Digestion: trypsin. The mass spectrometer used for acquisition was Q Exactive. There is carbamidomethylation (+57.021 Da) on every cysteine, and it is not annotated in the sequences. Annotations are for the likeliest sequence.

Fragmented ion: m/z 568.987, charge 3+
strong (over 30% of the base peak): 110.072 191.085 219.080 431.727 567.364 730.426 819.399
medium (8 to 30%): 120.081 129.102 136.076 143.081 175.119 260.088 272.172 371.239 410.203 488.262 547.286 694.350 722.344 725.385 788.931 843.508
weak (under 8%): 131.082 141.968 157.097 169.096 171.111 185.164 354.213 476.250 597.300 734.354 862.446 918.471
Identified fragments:
* 110.072 = immonium H
* 136.076 = immonium Y
* 169.096 = internal PA
* 175.119 = y1
* 354.213 = y3-NH3
* 371.239 = y3
* 431.727 = b8++
* 488.262 = b9++
* 567.364 = y5
* 725.385 = b7
* 730.426 = y6
* 788.931 = y14++
* 843.508 = y7
* 862.446 = b8
Proposed peptide: KPAEGELHLYPVPVR - high, 99%
Chemical formula: C79H125N21O21; Calculated monoisotopic mass: 1703.9359 Da; Share of listed intensity explained: 43%; Bond coverage: 7 of 14; Residues whose order the peaks leave open: P2-L7, P11-V12, P13-V14